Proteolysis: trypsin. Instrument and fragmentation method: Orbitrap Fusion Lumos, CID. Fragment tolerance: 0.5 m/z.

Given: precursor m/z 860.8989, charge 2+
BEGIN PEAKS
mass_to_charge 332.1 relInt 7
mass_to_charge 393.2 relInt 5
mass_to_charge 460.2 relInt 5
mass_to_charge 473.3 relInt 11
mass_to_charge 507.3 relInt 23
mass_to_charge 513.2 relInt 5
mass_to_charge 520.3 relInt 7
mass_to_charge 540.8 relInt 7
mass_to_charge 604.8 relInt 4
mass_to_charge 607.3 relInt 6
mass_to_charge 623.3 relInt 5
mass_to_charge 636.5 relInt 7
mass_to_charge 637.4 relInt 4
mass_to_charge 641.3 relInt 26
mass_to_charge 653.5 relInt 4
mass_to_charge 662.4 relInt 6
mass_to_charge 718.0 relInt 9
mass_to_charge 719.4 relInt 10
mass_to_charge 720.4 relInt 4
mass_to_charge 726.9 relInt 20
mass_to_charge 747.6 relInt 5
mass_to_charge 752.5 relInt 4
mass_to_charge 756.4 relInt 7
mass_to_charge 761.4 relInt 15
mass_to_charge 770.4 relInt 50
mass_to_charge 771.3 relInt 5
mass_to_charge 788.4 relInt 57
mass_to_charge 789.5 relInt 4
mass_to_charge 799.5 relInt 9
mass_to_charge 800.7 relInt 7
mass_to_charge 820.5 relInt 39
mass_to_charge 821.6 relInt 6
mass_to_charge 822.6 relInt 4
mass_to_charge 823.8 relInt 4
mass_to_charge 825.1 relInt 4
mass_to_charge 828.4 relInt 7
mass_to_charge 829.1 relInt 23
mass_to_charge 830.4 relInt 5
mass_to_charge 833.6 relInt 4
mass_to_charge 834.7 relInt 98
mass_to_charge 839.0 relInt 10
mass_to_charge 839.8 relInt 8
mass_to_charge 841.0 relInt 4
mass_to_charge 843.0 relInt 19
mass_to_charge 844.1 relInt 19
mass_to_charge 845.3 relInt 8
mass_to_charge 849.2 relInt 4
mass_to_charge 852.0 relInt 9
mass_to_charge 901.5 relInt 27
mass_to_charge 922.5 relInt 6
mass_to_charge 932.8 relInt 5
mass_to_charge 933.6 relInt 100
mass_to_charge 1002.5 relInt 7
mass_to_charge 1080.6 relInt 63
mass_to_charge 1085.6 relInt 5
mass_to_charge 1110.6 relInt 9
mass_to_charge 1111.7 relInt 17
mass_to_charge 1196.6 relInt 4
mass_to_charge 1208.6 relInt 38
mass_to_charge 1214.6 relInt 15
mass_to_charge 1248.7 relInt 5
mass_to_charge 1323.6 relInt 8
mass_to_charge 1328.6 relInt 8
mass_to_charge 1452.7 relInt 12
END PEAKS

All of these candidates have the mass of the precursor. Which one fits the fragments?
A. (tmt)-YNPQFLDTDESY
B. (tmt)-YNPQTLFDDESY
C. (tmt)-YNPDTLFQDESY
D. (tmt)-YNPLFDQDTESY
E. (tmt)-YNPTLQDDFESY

The answer is (tmt)-YNPDTLFQDESY, option C. Number of matched b and y ions: 9 for A, 10 for B, 17 for C, 7 for D and 7 for E.

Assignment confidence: 99%
Assignments:
| m/z | ion |
|---|---|
| 393.2 | b1 |
| 507.3 | b2 |
| 513.2 | y4 |
| 623.3 | y5-H2O |
| 641.3 | y5 |
| 719.4 | b4 |
| 720.4 | b4 iso1 |
| 788.4 | y6 |
| 789.5 | y6 iso1 |
| 820.5 | b5 |
| 821.6 | b5 iso1 |
| 852.0 | parent-H2O(2+) |
| 901.5 | y7 |
| 933.6 | b6 |
| 1002.5 | y8 |
| 1080.6 | b7 |
| 1196.6 | y10-H2O |
| 1208.6 | b8 |
| 1214.6 | y10 |
| 1323.6 | b9 |
| 1328.6 | y11 |
| 1452.7 | b10 |